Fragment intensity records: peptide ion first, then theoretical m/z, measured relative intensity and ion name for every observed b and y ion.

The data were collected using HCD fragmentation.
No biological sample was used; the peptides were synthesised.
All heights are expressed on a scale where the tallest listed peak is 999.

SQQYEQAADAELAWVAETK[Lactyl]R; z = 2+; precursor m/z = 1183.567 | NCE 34
175.119	786	y1
216.098	838	b2
344.156	824	b3
375.235	168	y2
476.283	525	y3
507.220	357	b4
605.325	325	y4
636.262	185	b5
676.362	966	y5
775.431	638	y6
961.510	868	y7
1032.547	758	y8
1145.631	586	y9
1274.674	574	y10
1334.586	222	b12
1345.711	728	y11
1460.738	746	y12
1531.775	999	y13
1602.812	692	y14
1730.871	266	y15
1859.913	310	y16

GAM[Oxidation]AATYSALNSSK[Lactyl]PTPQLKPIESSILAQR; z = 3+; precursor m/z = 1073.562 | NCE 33
129.066	38	b2
175.119	185	y1
276.101	308	b3
347.138	198	b4
418.175	109	b5
519.223	83	b6
774.447	146	y7
790.462	212	y14^2
889.512	202	y16^2
903.489	50	y8
989.570	105	y17^2
1033.086	106	y18^2
1076.602	84	y19^2
1113.626	999	y10
1133.624	172	y20^2
1190.166	162	y21^2
1225.684	141	y22^2
1241.547	69	b13
1241.721	146	y11
1269.200	264	y23^2
1350.732	207	y24^2
1401.256	199	y25^2
1436.774	78	y26^2
1579.917	201	y14
1778.017	289	y16

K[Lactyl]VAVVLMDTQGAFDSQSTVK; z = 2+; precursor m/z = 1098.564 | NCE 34
147.113	167	y1
246.181	100	y2
300.192	478	b2
347.229	105	y3
371.229	999	b3
434.261	152	y4
470.297	508	b4
569.366	145	b5
649.352	298	y6
911.447	174	y8
1039.505	264	y10
1268.612	110	y12
1383.639	204	y13
1514.679	241	y14
1627.763	237	y15
1726.832	152	y16